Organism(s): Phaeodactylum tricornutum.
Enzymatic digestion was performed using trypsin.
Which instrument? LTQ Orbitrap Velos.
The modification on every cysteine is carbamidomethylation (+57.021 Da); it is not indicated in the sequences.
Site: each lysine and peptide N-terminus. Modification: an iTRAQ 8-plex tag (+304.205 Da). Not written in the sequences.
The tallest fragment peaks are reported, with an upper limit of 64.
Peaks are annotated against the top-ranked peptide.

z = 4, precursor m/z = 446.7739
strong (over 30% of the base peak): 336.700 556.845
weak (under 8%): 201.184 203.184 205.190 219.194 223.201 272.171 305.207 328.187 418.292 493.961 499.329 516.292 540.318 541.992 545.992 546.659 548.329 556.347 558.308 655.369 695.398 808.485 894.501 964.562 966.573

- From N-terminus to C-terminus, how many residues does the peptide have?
  Residues: 9.

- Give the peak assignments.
  * 336.700 = y5++
* 556.845 = b4++
* 328.187 = y5-NH3++
* 418.292 = b1
* 695.398 = int. FKD
* 548.329 = b4-NH3++
* 655.369 = y5-NH3
* 558.308 = y4-NH3
* 499.329 = b3++
* 272.171 = y2

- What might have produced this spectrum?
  {"IFKDPFRPR": 0.95}

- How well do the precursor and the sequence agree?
  From the calculated m/z, 446.7752, an error of -3.0 ppm follows.

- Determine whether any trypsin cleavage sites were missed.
  It contains 1, located after K3.

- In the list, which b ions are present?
  b1, b3 and b4.